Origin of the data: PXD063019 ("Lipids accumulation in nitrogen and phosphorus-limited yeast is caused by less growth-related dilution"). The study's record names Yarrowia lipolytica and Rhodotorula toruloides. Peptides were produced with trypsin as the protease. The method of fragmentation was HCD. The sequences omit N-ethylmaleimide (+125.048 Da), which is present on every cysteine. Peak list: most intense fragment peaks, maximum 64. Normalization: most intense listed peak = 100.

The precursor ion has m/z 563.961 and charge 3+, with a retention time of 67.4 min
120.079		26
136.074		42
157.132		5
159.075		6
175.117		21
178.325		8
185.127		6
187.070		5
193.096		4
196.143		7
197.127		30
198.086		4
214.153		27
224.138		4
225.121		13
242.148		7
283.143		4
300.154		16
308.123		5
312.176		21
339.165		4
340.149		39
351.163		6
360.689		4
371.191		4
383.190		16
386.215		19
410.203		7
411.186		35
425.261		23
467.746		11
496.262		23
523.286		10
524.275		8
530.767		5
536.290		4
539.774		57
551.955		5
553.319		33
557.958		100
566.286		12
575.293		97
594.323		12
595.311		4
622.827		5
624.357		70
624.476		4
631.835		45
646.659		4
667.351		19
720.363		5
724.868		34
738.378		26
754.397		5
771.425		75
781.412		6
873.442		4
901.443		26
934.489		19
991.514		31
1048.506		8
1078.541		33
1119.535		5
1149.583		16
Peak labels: 175.117 = y(1) +R, 312.176 = y(2) +H, 425.261 = y(3) +L, 553.319 = y(4) +Q, 624.357 = y(5) +A, 771.425 = y(6) +F, 386.215 = y(6)^2, 934.489 = y(7) +Y, 467.746 = y(7)^2, 991.514 = y(8) +G, 496.262 = y(8)^2, 1078.541 = y(9) +S, 539.774 = y(9)^2, 1149.583 = y(10) +A, 575.293 = y(10)^2, 631.835 = y(11)^2 +L, 667.351 = y(12)^2 +A, 724.868 = y(13)^2 +D, 781.412 = y(14)^2 +L, 242.148 = b(2) +QL, 536.290 = y(4)-NH3, 754.397 = y(6)-NH3, 530.767 = y(9)-H2O^2, 566.286 = y(10)-H2O^2, 622.827 = y(11)-H2O^2, 224.138 = b(2)-H2O, 225.121 = b(2)-NH3, 339.165 = b(3)-H2O, 340.149 = b(3)-NH3, 410.203 = b(4)-H2O, 411.186 = b(4)-NH3, 523.286 = b(5)-H2O, 524.275 = b(5)-NH3, 594.323 = b(6)-H2O, 595.311 = b(6)-NH3, 738.378 = b(8)-H2O, 901.443 = b(9)-H2O, 1048.506 = b(10)-H2O, 1119.535 = b(11)-H2O, 214.153 = a(2), 557.958 = precursor-H2O^3, 157.132 = int. AL-CO, 159.075 = int. AS, 185.127 = int. AL, 187.070 = int. DA, 300.154 = int. LDA, 308.123 = int. SGY, 371.191 = int. DALA, 120.079 = Imm-F, 136.074 = Imm-Y
Candidates:
1) QLDALASGYFAQLHR	99%
Cleavages seen: 14 of 14
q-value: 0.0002
Precursor neutral mass: 1688.861 Da
Order not fixed by the main ion series: none